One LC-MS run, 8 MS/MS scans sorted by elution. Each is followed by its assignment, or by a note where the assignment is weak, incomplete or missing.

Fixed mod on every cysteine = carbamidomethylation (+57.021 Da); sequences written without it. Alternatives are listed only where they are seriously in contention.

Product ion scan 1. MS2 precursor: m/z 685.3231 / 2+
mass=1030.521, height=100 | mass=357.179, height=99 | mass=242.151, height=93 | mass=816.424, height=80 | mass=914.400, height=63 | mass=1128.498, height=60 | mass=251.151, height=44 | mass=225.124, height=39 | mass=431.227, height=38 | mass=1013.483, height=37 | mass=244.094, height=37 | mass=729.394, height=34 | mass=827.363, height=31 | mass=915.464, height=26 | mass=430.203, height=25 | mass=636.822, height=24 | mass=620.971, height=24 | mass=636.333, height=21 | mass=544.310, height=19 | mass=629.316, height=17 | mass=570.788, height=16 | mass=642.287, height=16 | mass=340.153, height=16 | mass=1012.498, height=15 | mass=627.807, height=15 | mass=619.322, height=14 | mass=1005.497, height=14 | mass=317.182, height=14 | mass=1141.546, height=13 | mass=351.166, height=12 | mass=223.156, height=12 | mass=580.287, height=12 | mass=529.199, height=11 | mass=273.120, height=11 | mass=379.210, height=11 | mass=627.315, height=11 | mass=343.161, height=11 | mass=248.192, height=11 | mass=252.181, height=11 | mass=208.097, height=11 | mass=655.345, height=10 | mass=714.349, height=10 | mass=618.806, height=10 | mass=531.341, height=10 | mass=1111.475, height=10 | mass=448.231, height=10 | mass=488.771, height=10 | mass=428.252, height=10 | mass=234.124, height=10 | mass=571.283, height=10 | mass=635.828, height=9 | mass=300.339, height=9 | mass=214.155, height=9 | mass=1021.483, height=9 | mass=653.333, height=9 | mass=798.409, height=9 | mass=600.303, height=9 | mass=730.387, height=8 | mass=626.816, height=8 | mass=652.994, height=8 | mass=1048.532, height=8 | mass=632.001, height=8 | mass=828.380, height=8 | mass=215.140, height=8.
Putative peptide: LQDVSGQLNS[Phospho]TK
Conf.: toss-up
Other possibilities: LQDVSGQLNST[Phospho]K (long shot)
Protein match: Bromodomain-containing protein 2 (BRD2, P25440) | Residues: 740-751
Annotated peaks under the best match: y4 at 529.199 | y5 at 642.287 | y7 at 827.363 | y8 at 914.400 | y9 at 1013.483 | y10 at 1128.498 | b2 at 242.151 | b3 at 357.179 | b6 at 600.303 | y3-H3PO4 at 317.182 | y4-H3PO4 at 431.227 | y5-H3PO4 at 544.310 | y7-H3PO4 at 729.394 | y8-H3PO4 at 816.424 | y10-H3PO4 at 1030.521 | y10-NH3 at 1111.475 | b2-NH3 at 225.124 | b3-NH3 at 340.153 | a2 at 214.155 | prec-H3PO4++ at 636.333 | internal-QD at 244.094 | internal-SGQ at 273.120 | internal-QDV at 343.161

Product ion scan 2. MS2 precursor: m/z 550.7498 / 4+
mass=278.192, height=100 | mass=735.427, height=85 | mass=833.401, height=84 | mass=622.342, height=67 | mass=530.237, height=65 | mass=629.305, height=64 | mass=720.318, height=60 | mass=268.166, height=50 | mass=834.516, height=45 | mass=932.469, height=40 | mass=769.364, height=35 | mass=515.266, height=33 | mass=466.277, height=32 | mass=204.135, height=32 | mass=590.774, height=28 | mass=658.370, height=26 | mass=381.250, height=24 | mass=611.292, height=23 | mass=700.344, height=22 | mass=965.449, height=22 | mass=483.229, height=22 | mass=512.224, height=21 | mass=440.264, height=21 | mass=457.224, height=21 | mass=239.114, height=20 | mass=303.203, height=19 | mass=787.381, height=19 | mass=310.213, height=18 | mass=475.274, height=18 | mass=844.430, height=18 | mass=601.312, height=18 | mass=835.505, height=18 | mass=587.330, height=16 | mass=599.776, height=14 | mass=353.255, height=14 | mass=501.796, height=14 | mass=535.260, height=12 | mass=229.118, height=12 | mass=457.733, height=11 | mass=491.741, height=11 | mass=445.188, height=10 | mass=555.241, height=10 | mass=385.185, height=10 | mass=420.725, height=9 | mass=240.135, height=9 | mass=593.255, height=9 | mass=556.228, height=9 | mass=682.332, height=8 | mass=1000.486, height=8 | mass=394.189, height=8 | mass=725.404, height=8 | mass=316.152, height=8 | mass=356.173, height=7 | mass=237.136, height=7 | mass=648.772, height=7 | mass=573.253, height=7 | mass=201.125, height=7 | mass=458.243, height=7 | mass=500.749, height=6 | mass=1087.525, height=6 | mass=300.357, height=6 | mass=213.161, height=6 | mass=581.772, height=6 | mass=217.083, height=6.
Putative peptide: HTFSGVASVESSS[Phospho]GEAFHVGK
Conf.: likely
Other possibilities: HTFSGVASVESS[Phospho]SGEAFHVGK (long shot)
Protein match: Alpha-2-HS-glycoprotein (AHSG, P12763) | Residues: 313-333
Annotated peaks under the best match: y2 at 204.135 | y3 at 303.203 | y4 at 440.264 | y5 at 587.330 | y6 at 658.370 | y8 at 844.430 | y11++ at 593.255 | b2 at 239.114 | b5 at 530.237 | b6 at 629.305 | b7 at 700.344 | b8 at 787.381 | b8++ at 394.189 | y10-H3PO4 at 1000.486 | y10-H3PO4++ at 500.749 | y11-H3PO4 at 1087.525 | y12-H2O++ at 648.772 | b5-H2O at 512.224 | b6-H2O at 611.292 | b7-H2O at 682.332 | b8-H2O at 769.364 | b8-H2O++ at 385.185 | a6 at 601.312 | internal-SVE at 316.152 | internal-AFH at 356.173

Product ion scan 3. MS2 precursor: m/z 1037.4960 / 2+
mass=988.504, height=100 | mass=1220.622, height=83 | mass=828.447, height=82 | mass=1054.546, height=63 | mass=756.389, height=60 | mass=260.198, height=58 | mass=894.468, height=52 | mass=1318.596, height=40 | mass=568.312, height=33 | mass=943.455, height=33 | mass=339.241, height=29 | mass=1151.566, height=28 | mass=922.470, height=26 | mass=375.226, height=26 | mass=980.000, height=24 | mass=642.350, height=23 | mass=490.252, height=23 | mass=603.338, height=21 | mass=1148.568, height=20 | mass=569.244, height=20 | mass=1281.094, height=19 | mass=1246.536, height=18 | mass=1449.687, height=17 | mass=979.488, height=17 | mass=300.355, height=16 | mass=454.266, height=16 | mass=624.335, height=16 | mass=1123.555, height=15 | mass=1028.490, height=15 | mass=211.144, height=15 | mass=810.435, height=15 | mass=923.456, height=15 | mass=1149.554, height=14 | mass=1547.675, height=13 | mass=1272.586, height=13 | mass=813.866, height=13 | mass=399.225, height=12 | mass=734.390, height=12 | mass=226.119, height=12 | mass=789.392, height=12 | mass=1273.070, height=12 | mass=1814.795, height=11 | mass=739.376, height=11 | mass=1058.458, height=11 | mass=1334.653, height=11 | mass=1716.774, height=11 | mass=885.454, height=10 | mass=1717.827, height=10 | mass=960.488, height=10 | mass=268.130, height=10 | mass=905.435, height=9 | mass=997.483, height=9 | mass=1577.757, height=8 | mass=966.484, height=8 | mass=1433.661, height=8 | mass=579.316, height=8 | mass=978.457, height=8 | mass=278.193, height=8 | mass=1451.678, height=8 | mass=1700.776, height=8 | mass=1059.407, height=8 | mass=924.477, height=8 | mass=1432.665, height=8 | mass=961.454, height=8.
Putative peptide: TSPLKDNPS[Phospho]PEPQLDDIK
Conf.: near certain
Other possibilities: nothing close
Elemental formula: C86H141N22O35P | Monoisotopic mass: 2072.9667 Da | Mass error: +5.2 ppm | Share of listed intensity explained: 73% | Bonds covered: 11 of 17 | Protein match: ELL-associated factor 1 (EAF1, Q96JC9) | Residues: 157-174
Annotated peaks: y2 at 260.198 | y3 at 375.226 | y4 at 490.252 | y5 at 603.338 | y7 at 828.447 | y9 at 1054.546 | y11 at 1318.596 | y13 at 1547.675 | y16++ at 943.455 | b4 at 399.225 | b6 at 642.350 | b7 at 756.389 | b11 at 1246.536 | b16 at 1814.795 | y7-H2O at 810.435 | y10-H3PO4 at 1123.555 | y11-H3PO4 at 1220.622 | y12-H3PO4 at 1334.653 | y13-H3PO4 at 1449.687 | y14-H3PO4++ at 789.392 | y16-H3PO4++ at 894.468 | y17-NH3++ at 978.457 | b3-H2O at 268.130 | b6-H2O at 624.335 | b9-H3PO4 at 922.470 | b11-H3PO4 at 1148.568 | prec-H3PO4++ at 988.504 | prec-H2O++ at 1028.490 | internal-PL at 211.144 | internal-PQ at 226.119 | internal-PLK at 339.241 | internal-PLKD at 454.266 | internal-PLKDN at 568.312

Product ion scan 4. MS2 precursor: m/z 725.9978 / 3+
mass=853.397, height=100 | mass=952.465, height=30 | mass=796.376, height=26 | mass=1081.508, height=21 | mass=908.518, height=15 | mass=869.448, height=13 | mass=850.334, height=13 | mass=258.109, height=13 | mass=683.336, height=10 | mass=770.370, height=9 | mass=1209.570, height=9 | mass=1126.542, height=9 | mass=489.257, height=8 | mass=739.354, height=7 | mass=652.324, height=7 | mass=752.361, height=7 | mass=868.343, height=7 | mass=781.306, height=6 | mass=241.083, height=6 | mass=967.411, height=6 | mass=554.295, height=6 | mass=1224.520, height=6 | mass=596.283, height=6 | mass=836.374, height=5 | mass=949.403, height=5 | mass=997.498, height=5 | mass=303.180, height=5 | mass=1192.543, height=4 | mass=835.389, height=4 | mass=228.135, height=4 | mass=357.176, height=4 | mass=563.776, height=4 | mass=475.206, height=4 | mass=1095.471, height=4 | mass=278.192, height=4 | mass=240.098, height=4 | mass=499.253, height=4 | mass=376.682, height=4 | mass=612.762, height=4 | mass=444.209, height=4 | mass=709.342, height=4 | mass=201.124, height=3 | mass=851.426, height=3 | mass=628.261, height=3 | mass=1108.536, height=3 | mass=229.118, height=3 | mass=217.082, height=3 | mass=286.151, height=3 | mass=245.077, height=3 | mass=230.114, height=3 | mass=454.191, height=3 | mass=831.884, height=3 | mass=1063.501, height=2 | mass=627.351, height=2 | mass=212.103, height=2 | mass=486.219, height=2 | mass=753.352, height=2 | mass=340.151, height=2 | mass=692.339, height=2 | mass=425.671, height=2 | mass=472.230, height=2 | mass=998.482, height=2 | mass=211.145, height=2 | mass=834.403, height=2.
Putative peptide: KS[Phospho]QDLESVQEVGGSYWQR
Conf.: near certain
Other possibilities: nothing close
Elemental formula: C90H139N26O35P | Monoisotopic mass: 2174.9634 Da | Mass error: +3.8 ppm | Share of listed intensity explained: 84% | Bonds covered: 11 of 17 | Protein match: HEAT repeat-containing protein 1 (HEATR1, Q9H583) | Residues: 1189-1206
Annotated peaks: y2 at 303.180 | y3 at 489.257 | y4 at 652.324 | y5 at 739.354 | y6 at 796.376 | y7 at 853.397 | y8 at 952.465 | y9 at 1081.508 | y10 at 1209.570 | b6 at 781.306 | b7 at 868.343 | b8 at 967.411 | b9 at 1095.471 | b10 at 1224.520 | b10++ at 612.762 | y2-NH3 at 286.151 | y3-NH3 at 472.230 | y7-H2O at 835.389 | y7-NH3 at 836.374 | y9-H2O at 1063.501 | y10-NH3 at 1192.543 | y10-H2O++ at 596.283 | b5-H3PO4 at 554.295 | b6-H3PO4 at 683.336 | b7-H3PO4 at 770.370 | b7-H2O at 850.334 | b7-H2O++ at 425.671 | b8-H3PO4 at 869.448 | b8-H2O at 949.403 | b8-H2O++ at 475.206 | b9-H3PO4 at 997.498 | b9-H3PO4++ at 499.253 | b10-H3PO4 at 1126.542 | b10-H3PO4++ at 563.776 | internal-DL-CO at 201.124 | internal-ES at 217.082 | internal-VQ at 228.135 | internal-DL at 229.118 | internal-QE-CO at 230.114 | internal-QE-H2O at 240.098 | internal-QE at 258.109 | internal-QDL at 357.176 | internal-ESVQ at 444.209 | internal-QDLE at 486.219

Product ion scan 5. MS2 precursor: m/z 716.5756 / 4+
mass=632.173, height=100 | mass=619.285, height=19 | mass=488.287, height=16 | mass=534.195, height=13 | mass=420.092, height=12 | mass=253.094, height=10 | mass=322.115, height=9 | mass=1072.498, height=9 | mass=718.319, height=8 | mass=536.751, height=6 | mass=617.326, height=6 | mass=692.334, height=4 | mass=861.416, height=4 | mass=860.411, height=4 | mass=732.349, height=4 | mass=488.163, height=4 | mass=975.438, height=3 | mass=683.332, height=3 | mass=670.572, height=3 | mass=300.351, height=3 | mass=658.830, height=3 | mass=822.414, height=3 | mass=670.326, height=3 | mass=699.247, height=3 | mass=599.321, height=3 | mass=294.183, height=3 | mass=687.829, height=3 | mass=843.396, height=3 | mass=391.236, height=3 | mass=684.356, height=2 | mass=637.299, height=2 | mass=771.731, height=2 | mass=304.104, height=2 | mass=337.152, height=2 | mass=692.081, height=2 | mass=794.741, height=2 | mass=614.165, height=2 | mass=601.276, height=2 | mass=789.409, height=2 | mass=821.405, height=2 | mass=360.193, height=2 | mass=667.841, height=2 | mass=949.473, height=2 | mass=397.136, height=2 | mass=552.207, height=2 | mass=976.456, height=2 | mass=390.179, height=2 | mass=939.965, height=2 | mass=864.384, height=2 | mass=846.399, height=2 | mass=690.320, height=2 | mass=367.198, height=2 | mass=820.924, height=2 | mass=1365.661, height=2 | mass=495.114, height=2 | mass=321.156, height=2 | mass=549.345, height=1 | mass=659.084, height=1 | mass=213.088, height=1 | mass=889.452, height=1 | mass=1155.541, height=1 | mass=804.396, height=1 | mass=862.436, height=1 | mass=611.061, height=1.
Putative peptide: S[Phospho]PTSPSHLTHFKPLT[Phospho]PDQDEPPFK
Conf.: toss-up
Other possibilities: SPTS[Phospho]PSHLTHFKPLT[Phospho]PDQDEPPFK (long shot); SPTSPS[Phospho]HLTHFKPLT[Phospho]PDQDEPPFK (long shot)
Protein match: 1-phosphatidylinositol 3-phosphate 5-kinase (PIKFYVE, Q9Y2I7) | Residues: 20-43
Annotated peaks under the best match: y2 at 294.183 | y3 at 391.236 | y4 at 488.287 | y5 at 617.326 | y6 at 732.349 | y7 at 860.411 | y8 at 975.438 | y9 at 1072.498 | y9++ at 536.751 | y20+++ at 804.396 | y5-H2O at 599.321 | y7-NH3 at 843.396 | y10-H3PO4 at 1155.541 | y12-H3PO4 at 1365.661 | y12-H3PO4++ at 683.332 | y14-H3PO4++ at 820.924 | y15-H3PO4++ at 889.452 | y16-H3PO4++ at 939.965 | prec-H3PO4++++ at 692.081 | internal-DQDE at 488.163 | prec-H3PO4++++ iso1 at 692.334 | y7 iso1 at 861.416

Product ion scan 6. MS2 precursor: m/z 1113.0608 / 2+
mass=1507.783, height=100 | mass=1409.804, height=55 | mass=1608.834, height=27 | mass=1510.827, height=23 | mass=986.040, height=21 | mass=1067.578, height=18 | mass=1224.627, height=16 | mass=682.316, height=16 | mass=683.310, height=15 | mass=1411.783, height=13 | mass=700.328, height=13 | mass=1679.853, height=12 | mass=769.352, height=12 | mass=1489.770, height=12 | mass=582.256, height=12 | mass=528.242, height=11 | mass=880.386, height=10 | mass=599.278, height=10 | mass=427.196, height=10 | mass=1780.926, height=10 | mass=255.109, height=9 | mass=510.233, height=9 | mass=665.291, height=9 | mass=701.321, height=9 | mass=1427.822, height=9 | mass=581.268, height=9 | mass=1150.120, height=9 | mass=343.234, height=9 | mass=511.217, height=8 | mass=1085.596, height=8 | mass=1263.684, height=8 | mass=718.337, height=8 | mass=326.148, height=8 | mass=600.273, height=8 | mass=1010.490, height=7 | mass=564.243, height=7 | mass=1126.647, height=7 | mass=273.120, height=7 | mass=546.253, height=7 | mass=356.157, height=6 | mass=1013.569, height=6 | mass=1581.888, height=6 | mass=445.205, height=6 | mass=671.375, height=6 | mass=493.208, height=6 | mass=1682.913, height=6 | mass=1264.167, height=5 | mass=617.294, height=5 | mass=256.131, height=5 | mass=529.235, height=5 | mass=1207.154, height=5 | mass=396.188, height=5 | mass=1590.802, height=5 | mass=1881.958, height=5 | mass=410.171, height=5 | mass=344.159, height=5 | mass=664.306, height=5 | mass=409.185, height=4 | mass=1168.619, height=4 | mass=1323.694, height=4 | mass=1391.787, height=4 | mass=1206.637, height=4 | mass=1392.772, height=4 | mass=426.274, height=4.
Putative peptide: ANSATTATPSVLTIQSSAT[Phospho]PVK
Conf.: very likely
Other possibilities: nothing close
Elemental formula: C91H158N25O37P | Monoisotopic mass: 2224.0988 Da | Mass error: +3.7 ppm | Share of listed intensity explained: 63% | Bonds covered: 12 of 21 | Protein match: BMP-2-inducible protein kinase (BMP2K, Q9NSY1) | Residues: 376-397
Annotated peaks: y3 at 343.234 | y6 at 682.316 | y7 at 769.352 | y9 at 1010.490 | y11 at 1224.627 | y12 at 1323.694 | y14 at 1507.783 | y15 at 1608.834 | y16 at 1679.853 | y17 at 1780.926 | y18 at 1881.958 | b3 at 273.120 | b4 at 344.159 | b5 at 445.205 | b6 at 546.253 | b7 at 617.294 | b8 at 718.337 | y4-H3PO4 at 426.274 | y6-H2O at 664.306 | y6-NH3 at 665.291 | y7-H3PO4 at 671.375 | y8-NH3 at 880.386 | y10-H3PO4 at 1013.569 | y11-H3PO4 at 1126.647 | y14-H3PO4 at 1409.804 | y14-H2O at 1489.770 | y15-H2O at 1590.802 | y16-H3PO4 at 1581.888 | b3-H2O at 255.109 | b4-H2O at 326.148 | b5-H2O at 427.196 | b6-H2O at 528.242 | b7-H2O at 599.278 | b8-H2O at 700.328

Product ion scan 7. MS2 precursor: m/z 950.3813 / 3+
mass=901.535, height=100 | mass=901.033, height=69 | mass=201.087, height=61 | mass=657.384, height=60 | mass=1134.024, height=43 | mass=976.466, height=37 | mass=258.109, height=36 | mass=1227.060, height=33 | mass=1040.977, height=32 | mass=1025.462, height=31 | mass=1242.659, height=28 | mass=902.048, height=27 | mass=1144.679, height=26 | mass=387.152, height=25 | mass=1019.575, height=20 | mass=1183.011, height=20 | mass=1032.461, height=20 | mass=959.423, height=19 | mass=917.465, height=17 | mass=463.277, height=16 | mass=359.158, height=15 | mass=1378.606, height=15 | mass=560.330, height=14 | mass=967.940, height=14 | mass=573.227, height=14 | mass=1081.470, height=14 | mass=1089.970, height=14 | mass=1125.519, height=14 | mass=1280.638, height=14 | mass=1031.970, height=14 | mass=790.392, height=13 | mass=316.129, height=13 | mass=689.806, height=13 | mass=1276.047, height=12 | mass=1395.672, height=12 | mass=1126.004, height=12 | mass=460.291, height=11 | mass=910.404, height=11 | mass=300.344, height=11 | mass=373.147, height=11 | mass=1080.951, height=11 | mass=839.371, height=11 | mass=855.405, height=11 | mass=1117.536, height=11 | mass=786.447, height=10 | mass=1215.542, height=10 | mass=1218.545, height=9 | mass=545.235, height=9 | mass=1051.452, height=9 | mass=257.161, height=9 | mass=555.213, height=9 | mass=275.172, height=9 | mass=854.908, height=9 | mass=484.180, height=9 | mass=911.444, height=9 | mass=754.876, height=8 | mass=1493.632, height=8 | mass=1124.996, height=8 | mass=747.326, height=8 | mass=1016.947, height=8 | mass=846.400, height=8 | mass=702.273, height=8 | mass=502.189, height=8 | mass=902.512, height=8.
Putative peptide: AEGEWEDQEALDYFS[Phospho]DKES[Phospho]GKQK
Conf.: very likely
Other possibilities: nothing close
Elemental formula: C116H171N29O51P2 | Monoisotopic mass: 2848.1154 Da | Mass error: +2.3 ppm | Share of listed intensity explained: 27% | Bonds covered: 7 of 22 | Protein match: Bcl-2-associated transcription factor 1 (BCLAF1, Q9NYF8) | Residues: 371-393
Annotated peaks: y2 at 275.172 | y4 at 460.291 | b2 at 201.087 | b3 at 258.109 | b4 at 387.152 | b5 at 573.227 | b6 at 702.273 | y2-H2O at 257.161 | y7-H3PO4 at 786.447 | y10-H3PO4 at 1215.542 | y11-H3PO4 at 1378.606 | y11-H3PO4++ at 689.806 | y12-H3PO4 at 1493.632 | y12-H3PO4++ at 747.326 | y16-H3PO4++ at 967.940 | y18-H3PO4++ at 1089.970 | y19-H3PO4++ at 1183.011 | y21-H3PO4++ at 1276.047 | a4 at 359.158 | a5 at 545.235

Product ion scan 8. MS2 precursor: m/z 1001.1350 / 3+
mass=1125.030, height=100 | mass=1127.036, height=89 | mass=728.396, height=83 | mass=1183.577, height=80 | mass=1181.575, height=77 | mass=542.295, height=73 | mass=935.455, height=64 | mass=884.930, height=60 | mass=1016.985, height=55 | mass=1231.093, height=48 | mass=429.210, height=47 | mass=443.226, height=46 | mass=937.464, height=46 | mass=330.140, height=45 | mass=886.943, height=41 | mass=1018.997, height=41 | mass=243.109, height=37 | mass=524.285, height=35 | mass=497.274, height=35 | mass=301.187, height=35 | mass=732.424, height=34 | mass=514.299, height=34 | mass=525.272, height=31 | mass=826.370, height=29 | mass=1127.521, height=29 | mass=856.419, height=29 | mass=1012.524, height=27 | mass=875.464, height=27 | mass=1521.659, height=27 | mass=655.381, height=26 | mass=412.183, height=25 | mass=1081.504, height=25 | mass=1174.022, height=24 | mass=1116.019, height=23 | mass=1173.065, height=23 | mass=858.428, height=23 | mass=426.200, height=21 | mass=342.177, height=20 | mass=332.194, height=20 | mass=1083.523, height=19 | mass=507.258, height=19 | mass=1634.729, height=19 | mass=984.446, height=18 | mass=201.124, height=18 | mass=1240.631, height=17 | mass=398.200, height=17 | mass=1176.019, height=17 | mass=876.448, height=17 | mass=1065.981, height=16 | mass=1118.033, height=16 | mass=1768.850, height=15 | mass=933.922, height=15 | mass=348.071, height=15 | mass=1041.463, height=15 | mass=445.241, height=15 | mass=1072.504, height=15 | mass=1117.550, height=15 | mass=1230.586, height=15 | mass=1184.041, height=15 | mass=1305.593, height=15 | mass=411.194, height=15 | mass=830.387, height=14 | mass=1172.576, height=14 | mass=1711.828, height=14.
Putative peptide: LSGGQVLSEYTGPTSADLDHFPSVS[Phospho]QTK
Conf.: likely
Other possibilities: LSGGQVLSEYTGPTSADLDHFPSVSQT[Phospho]K (long shot)
Protein match: E3 ubiquitin-protein ligase RNF169 (RNF169, Q8NCN4) | Residues: 484-511
Annotated peaks under the best match: y7 at 826.370 | y17++ at 933.922 | y18++ at 984.446 | y19++ at 1065.981 | y21++ at 1174.022 | b2 at 201.124 | b5 at 443.226 | b6 at 542.295 | b7 at 655.381 | y4-H3PO4 at 445.241 | y7-H3PO4 at 728.396 | y8-H3PO4 at 875.464 | y9-H3PO4 at 1012.524 | y11-H3PO4 at 1240.631 | y16-H3PO4 at 1711.828 | y16-H3PO4++ at 856.419 | y17-H3PO4 at 1768.850 | y17-H3PO4++ at 884.930 | y18-H3PO4++ at 935.455 | y19-H3PO4++ at 1016.985 | y20-H3PO4++ at 1081.504 | y21-H3PO4++ at 1125.030 | y22-H3PO4++ at 1181.575 | y23-H3PO4++ at 1231.093 | b5-NH3 at 426.200 | b6-H2O at 524.285 | b6-NH3 at 525.272 | b11-H2O at 1117.550 | a6 at 514.299 | internal-GGQ at 243.109 | internal-SGGQ at 330.140 | internal-GGQV at 342.177

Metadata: Species of origin: Homo sapiens. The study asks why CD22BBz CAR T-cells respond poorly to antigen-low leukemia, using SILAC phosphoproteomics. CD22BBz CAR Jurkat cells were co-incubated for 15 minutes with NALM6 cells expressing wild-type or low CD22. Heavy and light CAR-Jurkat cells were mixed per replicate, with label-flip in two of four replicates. Sample details: strain: Jurkat (CD22BBz CAR clone) co-incubated with NALM6; material: cells; time: 15 min co-incubation; extract: phosphopeptides (TiO2 and Fe-NTA enrichment); fraction: high pH fraction 11. The sample was digested using trypsin. MS/MS on Q Exactive HF-X, fragmentation by HCD.